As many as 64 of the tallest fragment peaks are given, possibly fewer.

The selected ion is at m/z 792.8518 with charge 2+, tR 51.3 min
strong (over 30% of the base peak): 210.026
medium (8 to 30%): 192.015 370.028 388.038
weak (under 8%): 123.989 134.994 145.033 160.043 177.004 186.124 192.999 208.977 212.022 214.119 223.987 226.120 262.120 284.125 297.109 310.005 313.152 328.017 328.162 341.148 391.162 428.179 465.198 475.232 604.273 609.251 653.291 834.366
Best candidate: NVNFEFPQSGPADY (90%)
Modified residues: none | Chemical formula: C72H97N17O24 | Matched intensity: 8% | Cleavages seen: 8 of 13 | From protein: 40S ribosomal protein S7 (FUG_LOCUS323965, A0A2H3G577) | Residues: 190-203
Fragment matches:
186.124	a2
214.119	b2
297.109	y2
328.162	b3
465.198	y4
475.232	b4
604.273	b5
609.251	y6
834.366	y8

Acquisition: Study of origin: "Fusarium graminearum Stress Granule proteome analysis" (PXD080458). Sample from Fusarium graminearum. Stress granule-enriched fraction separated by SDS-PAGE; bands excised and trypsin digested; EASY-nLC-1000 with PepMap C18, 90 min gradient; Q Exactive, positive mode, data-dependent top-10 HCD. Experimental condition: extract: stress granule-enriched fraction. Enzyme used for proteolysis: trypsin. Analysis was carried out on Q Exactive.